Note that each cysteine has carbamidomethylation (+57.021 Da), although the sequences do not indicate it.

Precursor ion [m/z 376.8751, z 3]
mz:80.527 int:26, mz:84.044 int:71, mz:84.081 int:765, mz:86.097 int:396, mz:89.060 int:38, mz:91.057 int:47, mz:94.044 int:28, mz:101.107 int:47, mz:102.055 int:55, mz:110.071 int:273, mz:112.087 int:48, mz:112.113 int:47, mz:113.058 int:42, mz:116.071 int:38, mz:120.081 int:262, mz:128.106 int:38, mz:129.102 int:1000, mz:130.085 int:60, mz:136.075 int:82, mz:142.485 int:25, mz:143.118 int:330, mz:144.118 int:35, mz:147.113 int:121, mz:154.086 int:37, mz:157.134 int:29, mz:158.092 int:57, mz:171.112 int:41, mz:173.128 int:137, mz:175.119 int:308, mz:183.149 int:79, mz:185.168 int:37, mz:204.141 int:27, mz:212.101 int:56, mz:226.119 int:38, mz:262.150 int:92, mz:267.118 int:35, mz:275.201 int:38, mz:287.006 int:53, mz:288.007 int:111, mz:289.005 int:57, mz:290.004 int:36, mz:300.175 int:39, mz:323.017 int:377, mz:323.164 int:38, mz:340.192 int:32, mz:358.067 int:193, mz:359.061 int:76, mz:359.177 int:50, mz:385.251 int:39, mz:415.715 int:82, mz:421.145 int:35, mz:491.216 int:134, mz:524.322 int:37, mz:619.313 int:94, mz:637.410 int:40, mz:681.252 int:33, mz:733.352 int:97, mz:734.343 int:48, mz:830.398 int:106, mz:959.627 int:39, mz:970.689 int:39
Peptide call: AVKPNKDNSR
Match confidence: 0.99
Modified residues: none | Monoisotopic mass: 1127.6047 Da | Error: -1.1 ppm | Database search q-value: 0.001 | From protein: Ras/Rap GTPase-activating protein SynGAP (Syngap1, F6SEU4) | Residues: 249-258 | Species: Mus musculus | Precursor neutral mass: 1127.603 Da
Fragment annotation: 175.119 y(1), 262.150 y(2), 491.216 y(4), 619.313 y(5), 733.352 y(6), 830.398 y(7), 415.715 y(7)++, 171.112 b(2), 158.092 y(1)-NH3, 143.118 a(2), 84.081 imm. K-NH3, 101.107 imm. K, 112.087 imm. R-NH3

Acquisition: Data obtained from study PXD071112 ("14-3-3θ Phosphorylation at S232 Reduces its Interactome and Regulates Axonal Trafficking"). Sample from Mus musculus. Experimental condition: material: cerebral cortex; genotype: Cre control; sex: female; time: 3 months of age; extract: anti-14-3-3θ immunoprecipitation. The peptides come from proteins digested with trypsin. MS/MS on LTQ Orbitrap Velos, fragmentation by HCD.